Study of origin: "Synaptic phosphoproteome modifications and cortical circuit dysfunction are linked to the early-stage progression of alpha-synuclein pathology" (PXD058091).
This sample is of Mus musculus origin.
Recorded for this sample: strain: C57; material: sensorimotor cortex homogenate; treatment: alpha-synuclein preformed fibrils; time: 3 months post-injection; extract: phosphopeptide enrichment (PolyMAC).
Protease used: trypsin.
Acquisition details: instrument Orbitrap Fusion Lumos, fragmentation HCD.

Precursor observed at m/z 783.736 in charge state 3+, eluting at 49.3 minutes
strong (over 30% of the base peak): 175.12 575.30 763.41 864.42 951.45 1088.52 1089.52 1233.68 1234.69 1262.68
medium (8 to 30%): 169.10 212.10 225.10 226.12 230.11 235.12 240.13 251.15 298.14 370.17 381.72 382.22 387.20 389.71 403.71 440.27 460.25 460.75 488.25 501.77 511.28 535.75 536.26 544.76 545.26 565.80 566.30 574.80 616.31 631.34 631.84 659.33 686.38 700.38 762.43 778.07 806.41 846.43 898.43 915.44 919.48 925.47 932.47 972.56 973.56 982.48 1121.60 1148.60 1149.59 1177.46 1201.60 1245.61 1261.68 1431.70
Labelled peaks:
m/z 175.12: y(1) +R
m/z 387.20: y(3) +PD
m/z 488.25: y(4) +T
m/z 616.31: y(5) +Q
m/z 864.42: y(7) +TF
m/z 951.45: y(8) +S
m/z 1088.52: y(9) +H
m/z 544.76: y(9)(2+)
m/z 1201.60: y(10) +L
m/z 212.10: b(3) +GPG
m/z 659.33: b(7)
m/z 806.41: b(8) +F
m/z 403.71: b(8)(2+)
m/z 460.25: b(9)(2+) +L
m/z 1148.60: b(11) +TQ
m/z 574.80: b(11)(2+)
m/z 1261.68: b(12) +L
m/z 631.34: b(12)(2+)
m/z 370.17: y(3)-17
m/z 535.75: y(9)-18(2+)
m/z 501.77: b(10)-18(2+)
m/z 565.80: b(11)-18(2+)
m/z 1233.68: a(12)
m/z 778.07: parent-17(3+)
m/z 225.10: internal HS
m/z 230.11: internal TQ
m/z 235.12: internal PH
m/z 251.15: internal LH
m/z 545.26: y(9)(2+) M+1
m/z 566.30: b(11)-18(2+) M+1
m/z 631.84: b(12)(2+) M+1
m/z 1089.52: y(9) M+1
m/z 1234.69: a(12) M+1
Leading candidate: GPGGRPHFLTQLHSTFQTPDR
Match probability: 0.99
Formula: C104H157N33O30
Monoisotopic mass: 2348.1774 Da
Backbone bonds with an ion: 12 of 20
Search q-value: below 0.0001
Protein match: Protein kinase C gamma type (Prkcg, P63318)
Location: 409-429